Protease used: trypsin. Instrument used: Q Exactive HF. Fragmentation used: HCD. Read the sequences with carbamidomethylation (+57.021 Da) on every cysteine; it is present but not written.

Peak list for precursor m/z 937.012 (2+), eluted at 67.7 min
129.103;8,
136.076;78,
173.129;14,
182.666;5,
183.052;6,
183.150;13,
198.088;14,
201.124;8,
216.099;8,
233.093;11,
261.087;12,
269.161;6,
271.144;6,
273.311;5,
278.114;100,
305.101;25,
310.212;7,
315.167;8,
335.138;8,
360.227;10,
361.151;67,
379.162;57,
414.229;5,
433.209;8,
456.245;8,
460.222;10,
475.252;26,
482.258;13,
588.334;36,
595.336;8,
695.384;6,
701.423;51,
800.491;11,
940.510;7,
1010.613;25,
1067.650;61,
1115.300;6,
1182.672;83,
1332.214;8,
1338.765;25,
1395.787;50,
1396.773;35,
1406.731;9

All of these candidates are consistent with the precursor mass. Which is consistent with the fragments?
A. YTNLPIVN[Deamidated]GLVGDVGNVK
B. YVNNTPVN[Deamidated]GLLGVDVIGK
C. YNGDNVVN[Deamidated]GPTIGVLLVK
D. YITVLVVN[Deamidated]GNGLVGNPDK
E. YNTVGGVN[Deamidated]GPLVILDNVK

E (YNTVGGVN[Deamidated]GPLVILDNVK). How many b and y ions match? 2 for A, 1 for B, 2 for C, 0 for D and 11 for E.

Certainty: confident, 99%
Matched peaks:
360.227	y3
475.252	y4
588.334	y5
701.423	y6
800.491	y7
1067.650	y10
1182.672	y11
1338.765	y13
1395.787	y14
278.114	b2
379.162	b3
129.103	y1-H2O
261.087	b2-NH3
361.151	b3-H2O
460.222	b4-H2O
173.129	int TV-CO
198.088	int NT-H2O
201.124	int TV
216.099	int NT
310.212	int PLV
315.167	int NTV
456.245	int ILDN
136.076	Y immonium